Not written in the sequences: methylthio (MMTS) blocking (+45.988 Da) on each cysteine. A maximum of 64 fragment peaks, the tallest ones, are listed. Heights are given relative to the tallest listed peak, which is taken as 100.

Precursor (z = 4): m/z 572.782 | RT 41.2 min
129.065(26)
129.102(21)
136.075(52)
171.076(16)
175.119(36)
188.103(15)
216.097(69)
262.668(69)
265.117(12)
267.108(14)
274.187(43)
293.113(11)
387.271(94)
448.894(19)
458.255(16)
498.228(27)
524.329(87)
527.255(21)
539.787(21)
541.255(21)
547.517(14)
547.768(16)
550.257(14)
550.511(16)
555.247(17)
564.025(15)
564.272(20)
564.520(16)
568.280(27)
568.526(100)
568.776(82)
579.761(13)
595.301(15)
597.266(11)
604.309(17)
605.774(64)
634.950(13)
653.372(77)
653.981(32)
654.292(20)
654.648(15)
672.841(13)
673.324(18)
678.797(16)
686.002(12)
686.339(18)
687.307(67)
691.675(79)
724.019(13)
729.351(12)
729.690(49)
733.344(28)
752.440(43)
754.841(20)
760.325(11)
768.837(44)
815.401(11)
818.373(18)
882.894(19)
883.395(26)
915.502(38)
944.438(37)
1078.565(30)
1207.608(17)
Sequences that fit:
  TNLERSNEHEYYVEHLVR | 99%
Calculated monoisotopic mass: 2287.0982 Da; Explained intensity: 81%; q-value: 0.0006; Residues the ladder does not order: E4-N7
Ions assigned:
175.119	y1
274.187	y2
387.271	y3
524.329	y4
262.668	y4^2+
653.372	y5
752.440	y6
915.502	y7
458.255	y7^2+
1078.565	y8
539.787	y8^2+
1207.608	y9
604.309	y9^2+
672.841	y10^2+
448.894	y10^3+
653.981	y15^3+
691.675	y16^3+
729.690	y17^3+
547.517	y17^4+
216.097	b2
815.401	b7
944.438	b8
541.255	b9^2+
605.774	b10^2+
687.307	b11^2+
768.837	b12^2+
818.373	b13^2+
882.894	b14^2+
595.301	y9-H2O^2+
597.266	b10-NH3^2+
678.797	b11-NH3^2+
760.325	b12-NH3^2+
188.103	a2
568.280	precursor-H2O^4+
568.526	precursor-NH3^4+
265.117	EY-CO internal
267.108	EH internal
293.113	EY internal
555.247	EYYV internal
136.075	imm(Y)
547.768	y17^4+ isotope
568.776	precursor-NH3^4+ isotope
883.395	b14^2+ isotope

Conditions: Peptides were produced with trypsin as the protease. Ion dissociation was performed by HCD.